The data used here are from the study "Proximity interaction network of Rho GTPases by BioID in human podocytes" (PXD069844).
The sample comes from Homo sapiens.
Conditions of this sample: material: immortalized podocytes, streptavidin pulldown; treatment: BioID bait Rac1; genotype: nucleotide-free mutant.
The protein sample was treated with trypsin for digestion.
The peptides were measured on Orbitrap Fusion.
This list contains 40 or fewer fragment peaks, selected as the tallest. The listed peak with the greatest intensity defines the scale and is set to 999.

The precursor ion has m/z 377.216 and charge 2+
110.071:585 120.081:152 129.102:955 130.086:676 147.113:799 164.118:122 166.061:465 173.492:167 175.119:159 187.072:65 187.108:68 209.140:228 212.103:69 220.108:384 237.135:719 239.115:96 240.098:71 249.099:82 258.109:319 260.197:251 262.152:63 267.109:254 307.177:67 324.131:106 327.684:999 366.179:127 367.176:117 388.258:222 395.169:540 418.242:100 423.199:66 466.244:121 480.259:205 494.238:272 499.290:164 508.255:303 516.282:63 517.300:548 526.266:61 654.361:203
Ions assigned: imm. H 110.071, y1-H2O 129.102, y1-NH3 130.086, y1 147.113, int. EG 187.072, a2 209.140, b4 2+ 212.103, b2 237.135, int. HE-CO 239.115, int. EGA-H2O 240.098, int. HE-H2O 249.099, int. EGA 258.109, y2 260.197, int. HE 267.109, int. HEG 324.131, y6 2+ 327.684, b3 366.179, y4 388.258, int. HEGA 395.169, b4 423.199, a5 466.244, b5 494.238, y5-H2O 499.290, y5 517.300, y6 654.361
Plausible peptides:
  VHEGALK (confident, 99%)
Chemical formula: C33H56N10O10; Matched intensity: 77%; Bonds covered: 6 of 6; Source protein: Band 4.1-like protein 2 (EPB41L2, O43491); Position in protein: 829-835; Precursor neutral mass: 752.417 Da; Order not fixed by the main ion series: none